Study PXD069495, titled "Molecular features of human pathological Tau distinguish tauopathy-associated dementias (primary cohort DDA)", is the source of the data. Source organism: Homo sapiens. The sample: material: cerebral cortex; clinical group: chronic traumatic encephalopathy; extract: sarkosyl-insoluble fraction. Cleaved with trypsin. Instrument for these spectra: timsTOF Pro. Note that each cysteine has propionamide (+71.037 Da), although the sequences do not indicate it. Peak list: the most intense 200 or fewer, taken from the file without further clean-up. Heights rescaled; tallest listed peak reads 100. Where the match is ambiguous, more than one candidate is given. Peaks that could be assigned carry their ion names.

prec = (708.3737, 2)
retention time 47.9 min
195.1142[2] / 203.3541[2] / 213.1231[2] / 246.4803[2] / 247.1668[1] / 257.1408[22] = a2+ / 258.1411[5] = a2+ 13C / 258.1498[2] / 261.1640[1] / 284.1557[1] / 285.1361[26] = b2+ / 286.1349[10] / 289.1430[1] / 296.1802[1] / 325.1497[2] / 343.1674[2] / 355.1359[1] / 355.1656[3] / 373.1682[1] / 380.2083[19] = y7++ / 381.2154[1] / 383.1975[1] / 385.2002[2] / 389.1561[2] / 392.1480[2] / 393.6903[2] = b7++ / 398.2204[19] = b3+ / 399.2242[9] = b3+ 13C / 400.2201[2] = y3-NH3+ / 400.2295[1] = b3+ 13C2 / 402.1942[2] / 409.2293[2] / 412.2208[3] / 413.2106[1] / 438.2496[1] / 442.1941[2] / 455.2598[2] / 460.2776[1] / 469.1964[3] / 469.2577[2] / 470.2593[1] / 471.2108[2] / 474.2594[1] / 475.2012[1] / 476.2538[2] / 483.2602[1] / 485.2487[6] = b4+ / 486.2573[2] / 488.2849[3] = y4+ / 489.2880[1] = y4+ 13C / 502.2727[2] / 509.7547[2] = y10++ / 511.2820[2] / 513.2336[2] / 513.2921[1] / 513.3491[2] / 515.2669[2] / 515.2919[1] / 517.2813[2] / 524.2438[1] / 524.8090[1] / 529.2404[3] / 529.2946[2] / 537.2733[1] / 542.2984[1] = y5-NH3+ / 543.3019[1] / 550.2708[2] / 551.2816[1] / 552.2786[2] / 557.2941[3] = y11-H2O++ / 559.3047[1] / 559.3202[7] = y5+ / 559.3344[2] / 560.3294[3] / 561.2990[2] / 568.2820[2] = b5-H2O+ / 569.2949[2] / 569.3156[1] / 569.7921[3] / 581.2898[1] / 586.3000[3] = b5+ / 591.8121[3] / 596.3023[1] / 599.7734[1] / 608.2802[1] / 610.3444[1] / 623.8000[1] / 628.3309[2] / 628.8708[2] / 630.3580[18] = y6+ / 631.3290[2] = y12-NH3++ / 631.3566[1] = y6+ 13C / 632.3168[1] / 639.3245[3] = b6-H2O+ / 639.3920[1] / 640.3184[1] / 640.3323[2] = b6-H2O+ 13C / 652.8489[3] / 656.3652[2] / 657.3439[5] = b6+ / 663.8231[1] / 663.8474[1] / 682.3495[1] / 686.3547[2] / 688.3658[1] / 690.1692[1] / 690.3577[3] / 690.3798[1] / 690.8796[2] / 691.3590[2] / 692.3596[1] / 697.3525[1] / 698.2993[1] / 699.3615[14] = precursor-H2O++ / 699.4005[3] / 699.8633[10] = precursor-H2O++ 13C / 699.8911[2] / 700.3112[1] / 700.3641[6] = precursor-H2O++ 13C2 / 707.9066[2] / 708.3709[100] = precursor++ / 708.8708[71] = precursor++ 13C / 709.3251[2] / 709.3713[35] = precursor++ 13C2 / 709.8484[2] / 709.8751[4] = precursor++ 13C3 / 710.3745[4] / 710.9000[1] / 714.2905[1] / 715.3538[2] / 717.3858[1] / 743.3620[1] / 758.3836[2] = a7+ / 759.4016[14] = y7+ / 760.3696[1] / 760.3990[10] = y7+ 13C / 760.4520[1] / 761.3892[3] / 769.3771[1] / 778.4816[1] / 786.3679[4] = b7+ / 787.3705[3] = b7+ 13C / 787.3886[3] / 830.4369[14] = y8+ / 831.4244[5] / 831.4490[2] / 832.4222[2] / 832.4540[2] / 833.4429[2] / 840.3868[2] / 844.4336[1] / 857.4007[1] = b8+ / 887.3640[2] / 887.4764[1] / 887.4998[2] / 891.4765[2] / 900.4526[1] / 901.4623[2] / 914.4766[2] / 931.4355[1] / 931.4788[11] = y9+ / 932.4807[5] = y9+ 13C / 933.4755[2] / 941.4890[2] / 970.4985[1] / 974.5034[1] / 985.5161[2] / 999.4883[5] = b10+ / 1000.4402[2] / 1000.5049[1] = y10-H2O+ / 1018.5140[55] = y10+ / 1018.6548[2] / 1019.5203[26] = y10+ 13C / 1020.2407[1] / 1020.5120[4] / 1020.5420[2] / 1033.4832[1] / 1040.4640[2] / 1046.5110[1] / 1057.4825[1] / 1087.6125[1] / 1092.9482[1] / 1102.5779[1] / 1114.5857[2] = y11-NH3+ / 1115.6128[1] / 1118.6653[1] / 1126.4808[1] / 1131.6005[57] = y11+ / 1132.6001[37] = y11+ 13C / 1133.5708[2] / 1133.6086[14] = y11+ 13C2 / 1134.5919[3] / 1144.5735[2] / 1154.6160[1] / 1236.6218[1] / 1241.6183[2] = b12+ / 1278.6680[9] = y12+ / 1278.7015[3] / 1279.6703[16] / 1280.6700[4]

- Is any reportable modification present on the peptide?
  No modifications to list.

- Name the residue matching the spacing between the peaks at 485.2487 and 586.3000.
  They sit 101.0513 apart, and that matches threonine (T) (residue mass 101.0477).

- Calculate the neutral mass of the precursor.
  First m/z − 1.00728, then × 2: 1414.733 Da.

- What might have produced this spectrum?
  - HFLSTAEAAALER (99%)

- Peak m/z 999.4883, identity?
  Identity of m/z 999.4883: b10+ - the first 10 residues (HFLSTAEAAA), charge 1+.

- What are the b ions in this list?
  b2, b3, b4, b5, b6, b7, b8, b10 and b12.

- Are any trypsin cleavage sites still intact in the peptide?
  Zero.

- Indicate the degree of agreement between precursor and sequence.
  Theoretical m/z = 708.3675, thus error = +8.7 ppm.